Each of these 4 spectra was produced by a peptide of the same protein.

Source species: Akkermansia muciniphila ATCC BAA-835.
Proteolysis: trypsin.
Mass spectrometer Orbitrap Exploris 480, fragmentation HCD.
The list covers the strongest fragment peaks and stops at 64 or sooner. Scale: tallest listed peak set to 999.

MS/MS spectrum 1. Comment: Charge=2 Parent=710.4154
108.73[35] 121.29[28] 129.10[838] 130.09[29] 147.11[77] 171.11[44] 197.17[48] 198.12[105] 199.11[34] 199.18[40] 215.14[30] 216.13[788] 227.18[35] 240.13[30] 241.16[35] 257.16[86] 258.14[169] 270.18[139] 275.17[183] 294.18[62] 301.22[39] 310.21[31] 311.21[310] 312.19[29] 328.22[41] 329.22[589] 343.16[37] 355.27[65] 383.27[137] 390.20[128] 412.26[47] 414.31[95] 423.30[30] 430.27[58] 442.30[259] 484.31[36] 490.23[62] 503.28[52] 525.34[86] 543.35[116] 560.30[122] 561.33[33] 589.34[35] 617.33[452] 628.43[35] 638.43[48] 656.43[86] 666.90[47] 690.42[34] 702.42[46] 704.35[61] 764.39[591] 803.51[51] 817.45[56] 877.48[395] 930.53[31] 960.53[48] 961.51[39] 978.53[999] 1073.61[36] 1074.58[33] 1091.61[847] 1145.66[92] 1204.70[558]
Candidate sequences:
1. SKIITLFGGLDQK | 99%
Fragment matches: 129.10 (y1-H2O+); 130.09 (y1-NH3+); 147.11 (y1+); 171.11 (int GL); 198.12 (b2-H2O+); 199.11 (b2-NH3+); 199.18 (int II-CO); 215.14 (int IT); 216.13 (b2+); 227.18 (int II); 257.16 (y2-H2O+); 258.14 (y2-NH3+); 275.17 (y2+); 301.22 (a3+); 310.21 (int IIT-H2O); 311.21 (b3-H2O+); 312.19 (b3-NH3+); 328.22 (int IIT); 329.22 (b3+); 343.16 (int GGLD); 355.27 (int KII); 390.20 (y3+); 414.31 (a4+); 442.30 (b4+); 503.28 (y4+); 525.34 (b5-H2O+); 543.35 (b5+); 560.30 (y5+); 617.33 (y6+); 638.43 (b6-H2O+); 656.43 (b6+); 666.90 (y12++); 764.39 (y7+); 877.48 (y8+); 961.51 (y9-NH3+); 978.53 (y9+); 1074.58 (y10-NH3+); 1091.61 (y10+); 1145.66 (b11+); 1204.70 (y11+)

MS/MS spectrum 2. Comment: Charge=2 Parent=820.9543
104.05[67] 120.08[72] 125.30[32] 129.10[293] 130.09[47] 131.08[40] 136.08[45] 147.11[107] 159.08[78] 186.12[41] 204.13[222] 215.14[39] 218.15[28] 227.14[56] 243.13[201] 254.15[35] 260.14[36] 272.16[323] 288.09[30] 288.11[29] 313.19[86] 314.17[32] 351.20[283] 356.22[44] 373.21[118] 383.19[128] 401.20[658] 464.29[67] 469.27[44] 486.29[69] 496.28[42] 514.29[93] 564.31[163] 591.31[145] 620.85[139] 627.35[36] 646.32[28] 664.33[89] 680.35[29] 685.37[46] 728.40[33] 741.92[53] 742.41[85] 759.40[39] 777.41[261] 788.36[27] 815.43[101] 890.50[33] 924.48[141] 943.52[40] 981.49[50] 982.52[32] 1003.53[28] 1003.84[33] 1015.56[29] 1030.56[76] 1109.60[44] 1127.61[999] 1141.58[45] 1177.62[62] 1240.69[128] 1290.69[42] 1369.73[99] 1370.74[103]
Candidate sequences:
1. SAIELPSKSTYIFGK | 99%
Fragment matches: 120.08 (imm(F)); 129.10 (y1-H2O+); 130.09 (y1-NH3+); 131.08 (a2+); 136.08 (imm(Y)); 147.11 (y1+); 159.08 (b2+); 186.12 (y2-H2O+); 204.13 (y2+); 215.14 (int IE-CO); 243.13 (int IE); 254.15 (b3-H2O+); 272.16 (b3+); 313.19 (int PSK); 351.20 (y3+); 373.21 (a4+); 383.19 (b4-H2O+); 401.20 (b4+); 464.29 (y4+); 486.29 (a5+); 496.28 (b5-H2O+); 514.29 (b5+); 564.31 (y10++); 620.85 (y11++); 627.35 (y5+); 664.33 (int PSKSTY); 685.37 (y12++); 728.40 (y6+); 741.92 (y13++); 742.41 (y13++ iso1); 815.43 (y7+); 943.52 (y8+); 1030.56 (y9+); 1109.60 (y10-H2O+); 1127.61 (y10+); 1177.62 (b11+); 1240.69 (y11+); 1290.69 (b12+); 1369.73 (y12+); 1370.74 (y12+ iso1)

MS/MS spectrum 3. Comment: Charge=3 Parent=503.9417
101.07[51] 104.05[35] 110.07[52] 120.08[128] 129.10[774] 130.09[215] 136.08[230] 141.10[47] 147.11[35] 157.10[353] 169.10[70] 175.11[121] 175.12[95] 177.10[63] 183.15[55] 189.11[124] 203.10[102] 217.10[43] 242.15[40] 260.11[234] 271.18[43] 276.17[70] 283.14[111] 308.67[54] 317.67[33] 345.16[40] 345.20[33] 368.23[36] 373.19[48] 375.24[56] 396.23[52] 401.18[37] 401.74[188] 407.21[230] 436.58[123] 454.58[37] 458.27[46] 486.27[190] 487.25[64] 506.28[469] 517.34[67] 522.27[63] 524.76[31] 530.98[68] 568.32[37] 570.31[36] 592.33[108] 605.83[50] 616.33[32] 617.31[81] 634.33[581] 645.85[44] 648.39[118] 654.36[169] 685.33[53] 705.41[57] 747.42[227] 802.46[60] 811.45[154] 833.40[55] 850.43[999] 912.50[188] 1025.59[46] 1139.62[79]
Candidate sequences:
1. TTPANLTYMTRLK | 99%
Fragment matches: 104.05 (imm(M)); 129.10 (y1-H2O+); 130.09 (y1-NH3+); 136.08 (imm(Y)); 147.11 (y1+); 175.11 (a2+); 203.10 (b2+); 283.14 (int PAN); 396.23 (int PANL); 436.58 (y11+++); 517.34 (y4+); 570.31 (y9++); 605.83 (y10++); 617.31 (b11-NH3++); 645.85 (y11-NH3++); 648.39 (y5+); 654.36 (y11++); 811.45 (y6+); 912.50 (y7+); 1025.59 (y8+); 1139.62 (y9+)
Another precursor seems to contribute: GVCLQVMTR, 2+, precursor 503.76. Ions: 157.10 (b2+); 175.12 (y1+); 260.11 (b3+); 276.17 (y2+); 373.19 (b4+); 407.21 (y3+); 506.28 (y4+); 634.33 (y5+); 747.42 (y6+); 850.43 (y7+)

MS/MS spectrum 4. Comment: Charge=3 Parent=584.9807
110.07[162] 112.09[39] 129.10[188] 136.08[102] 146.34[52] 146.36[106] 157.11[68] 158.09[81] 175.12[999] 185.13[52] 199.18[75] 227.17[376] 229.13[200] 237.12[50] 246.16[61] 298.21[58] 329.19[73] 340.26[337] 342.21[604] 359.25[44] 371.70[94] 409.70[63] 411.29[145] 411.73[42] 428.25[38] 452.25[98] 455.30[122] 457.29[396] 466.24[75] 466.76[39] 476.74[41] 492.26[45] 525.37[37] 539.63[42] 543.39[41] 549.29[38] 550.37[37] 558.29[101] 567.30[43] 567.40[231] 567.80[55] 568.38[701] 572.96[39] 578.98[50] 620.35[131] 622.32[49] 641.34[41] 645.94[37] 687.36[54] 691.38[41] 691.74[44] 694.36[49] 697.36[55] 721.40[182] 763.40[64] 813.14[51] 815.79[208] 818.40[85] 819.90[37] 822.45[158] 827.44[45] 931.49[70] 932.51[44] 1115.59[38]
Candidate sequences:
1. VKDRGMMLTTYPGRK | 99%
Fragment matches: 112.09 (imm(R-NH3)); 129.10 (y1-H2O+); 136.08 (imm(Y)); 409.70 (b7++); 411.73 (y7++); 457.29 (y4+); 466.24 (b8++); 558.29 (b10-H2O++); 567.30 (b10++); 567.80 (b10++ iso1); 578.98 (prec-H2O+++); 620.35 (y5+); 687.36 (b6+); 697.36 (b12++); 721.40 (y6+); 818.40 (b7+); 822.45 (y7+); 827.44 (y14++); 931.49 (b8+); 1115.59 (b10-H2O+)

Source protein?
Uncharacterized protein (Amuc_0174, B2ULX4).

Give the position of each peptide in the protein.
SKIITLFGGLDQK (113-125), SAIELPSKSTYIFGK (195-209), TTPANLTYMTRLK (219-231), VKDRGMMLTTYPGRK (238-252).

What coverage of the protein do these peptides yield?
covered=56; length=285 residues; coverage=20%